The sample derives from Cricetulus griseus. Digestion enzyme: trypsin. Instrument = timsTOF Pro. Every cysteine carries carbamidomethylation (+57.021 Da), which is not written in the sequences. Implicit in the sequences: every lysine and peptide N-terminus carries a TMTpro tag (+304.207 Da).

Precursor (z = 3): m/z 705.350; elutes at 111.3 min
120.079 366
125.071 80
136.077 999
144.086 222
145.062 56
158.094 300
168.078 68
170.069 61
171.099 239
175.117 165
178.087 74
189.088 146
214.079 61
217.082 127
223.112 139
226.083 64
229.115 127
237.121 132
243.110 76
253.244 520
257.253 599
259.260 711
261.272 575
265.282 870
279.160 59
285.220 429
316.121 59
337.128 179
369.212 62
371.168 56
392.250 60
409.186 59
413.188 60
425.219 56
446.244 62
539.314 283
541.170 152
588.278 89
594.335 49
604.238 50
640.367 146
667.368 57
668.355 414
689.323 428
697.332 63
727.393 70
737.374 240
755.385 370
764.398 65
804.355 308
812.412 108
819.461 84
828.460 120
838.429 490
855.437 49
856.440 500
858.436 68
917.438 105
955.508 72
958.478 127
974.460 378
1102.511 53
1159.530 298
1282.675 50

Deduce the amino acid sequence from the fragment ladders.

The 3+ precursor ion, m/z 705.350, has neutral mass 2113.028 Da.

y series, read from the C-terminus, starting from water plus a proton (19.018):
y1 175.117: +156.099 = R
y3 425.219: +250.102 = possibly S + Y (order not shown)
y4 588.278: +163.059 = Y
y5 689.323: +101.045 = T
y6 804.355: +115.032 = D
y7 917.438: +113.083 = L/I
y8 974.460: +57.022 = G
y9 1102.511: +128.051 = Q
y10 1159.530: +57.019 = G
Whole peptide (MH+) minus the last y ion: 954.51 = a gap (residues unknown)

b series (read from the N-terminus; start 1.007, a proton):
b1 392.250: +391.243 = S with the terminal +304.21
b2 539.314: +147.064 = F
b3 668.355: +129.041 = E
b4 755.385: +87.030 = S
b5 856.440: +101.055 = T
b6 955.508: +99.068 = V

These singly charged ions give only part of the sequence: SFESTVGQGLDTY<gap 250.102>R. L stands for leucine or isoleucine, which have the same mass.

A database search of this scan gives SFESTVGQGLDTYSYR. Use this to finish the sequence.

The gap of 250.102 is SY, calculated 250.095.
Total: 2113.029 Da calculated, 2113.028 Da from the precursor.

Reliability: 99%
Ion assignments: immonium F = 120.08 | immonium Y = 136.08 | y1-NH3 = 158.09 | y1 = 175.12 | internal ST = 189.09 | internal ES = 217.08 | internal GQG = 243.11 | b1 = 392.25 | y3 = 425.22 | b2 = 539.31 | y4 = 588.28 | a3 = 640.37 | b3 = 668.36 | y5 = 689.32 | a4 = 727.39 | b4-H2O = 737.37 | b4 = 755.39 | y6 = 804.36 | b5-H2O = 838.43 | b5 = 856.44 | y7 = 917.44 | b6 = 955.51 | y8 = 974.46 | y9 = 1102.51 | y10 = 1159.53